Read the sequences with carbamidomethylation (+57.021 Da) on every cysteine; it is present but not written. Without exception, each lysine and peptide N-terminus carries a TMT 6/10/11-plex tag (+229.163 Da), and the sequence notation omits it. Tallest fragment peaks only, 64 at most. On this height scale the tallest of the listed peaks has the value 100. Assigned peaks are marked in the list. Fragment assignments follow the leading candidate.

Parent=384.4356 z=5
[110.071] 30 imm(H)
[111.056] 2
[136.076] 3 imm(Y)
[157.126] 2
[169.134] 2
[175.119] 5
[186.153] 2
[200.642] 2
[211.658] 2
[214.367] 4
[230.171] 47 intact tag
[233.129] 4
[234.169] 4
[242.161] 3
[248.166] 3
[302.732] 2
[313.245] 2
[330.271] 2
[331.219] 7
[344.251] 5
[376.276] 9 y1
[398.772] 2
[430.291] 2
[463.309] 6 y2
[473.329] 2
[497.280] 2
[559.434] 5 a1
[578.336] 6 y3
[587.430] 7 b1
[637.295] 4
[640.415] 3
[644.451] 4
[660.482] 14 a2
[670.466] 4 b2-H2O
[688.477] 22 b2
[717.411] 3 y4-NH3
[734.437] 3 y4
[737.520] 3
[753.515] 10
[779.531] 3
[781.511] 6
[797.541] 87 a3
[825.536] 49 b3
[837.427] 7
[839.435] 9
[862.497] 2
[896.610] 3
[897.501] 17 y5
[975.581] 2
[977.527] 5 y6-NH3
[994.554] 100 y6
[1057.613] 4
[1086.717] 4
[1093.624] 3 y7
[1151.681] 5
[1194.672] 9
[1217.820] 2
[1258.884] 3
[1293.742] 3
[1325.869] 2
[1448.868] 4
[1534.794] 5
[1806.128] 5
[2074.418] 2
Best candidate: KTHVPYRDSK
Confidence: 99%
Mods: only the fixed ones
Molecular formula: C78[13C]12H147N20[15N]3O22
Monoisotopic mass: 1917.1405 Da
Precursor mass error: +0.6 ppm
Intensity explained: 71%
Precursor neutral mass: 1917.142 Da
Residues the ladder does not order: none

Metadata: The analysed material came from Homo sapiens. Sample details: strain: iPSC line with NKX2-1 GFP and SFTPC tdTomato reporters; material: iPSC-derived alveolar epithelial type 2 cells; genotype: doxycycline-inducible KRAS G12D in AAVS1; extract: whole proteome; tmt mix: doxycycline vs vehicle. The enzyme used for digestion was trypsin. For these measurements the instrument was Q Exactive HF-X. The peak lists were processed by MaxQuant, which moves fragments of known charge to their 1+ m/z.